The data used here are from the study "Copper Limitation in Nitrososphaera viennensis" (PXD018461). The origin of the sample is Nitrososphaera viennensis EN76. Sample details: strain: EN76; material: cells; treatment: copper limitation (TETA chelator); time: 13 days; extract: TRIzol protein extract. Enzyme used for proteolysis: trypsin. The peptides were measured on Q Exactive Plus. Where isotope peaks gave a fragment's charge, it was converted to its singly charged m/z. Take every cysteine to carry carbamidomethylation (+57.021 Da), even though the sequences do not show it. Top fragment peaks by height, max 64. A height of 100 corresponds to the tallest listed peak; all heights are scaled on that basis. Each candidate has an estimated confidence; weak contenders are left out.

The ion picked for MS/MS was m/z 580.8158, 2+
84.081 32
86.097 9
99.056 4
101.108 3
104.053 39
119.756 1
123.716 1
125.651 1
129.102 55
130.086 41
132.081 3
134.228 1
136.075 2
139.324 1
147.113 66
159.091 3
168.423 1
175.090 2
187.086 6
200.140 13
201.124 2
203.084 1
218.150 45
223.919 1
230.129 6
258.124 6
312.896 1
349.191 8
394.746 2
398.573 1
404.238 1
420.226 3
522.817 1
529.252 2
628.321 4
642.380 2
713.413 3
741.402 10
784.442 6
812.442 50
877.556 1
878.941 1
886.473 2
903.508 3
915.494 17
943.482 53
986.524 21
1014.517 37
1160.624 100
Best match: AWDRVLAMAK, probability 99%
Mass error: -0.1 ppm; Precursor neutral mass: 1159.617 Da; Order not shown by the fragments: A1-W2
Peaks accounted for:
mz,ion
84.081,immonium K-NH3
86.097,immonium L/I
101.108,immonium K
104.053,immonium M
129.102,y1-H2O+
130.086,y1-NH3+
147.113,y1+
159.091,immonium W
175.090,int(AM-CO)
200.140,y2-H2O+
201.124,y2-NH3+
203.084,int(AM)
218.150,y2+
230.129,a2+
258.124,b2+
349.191,y3+
394.746,y7++
420.226,y4+
529.252,b4+
628.321,b5+
713.413,a6+
741.402,b6+
784.442,a7+
812.442,b7+
886.473,y8-NH3+
903.508,y8+
943.482,b8+
986.524,a9+
1014.517,b9+
1160.624,precursor+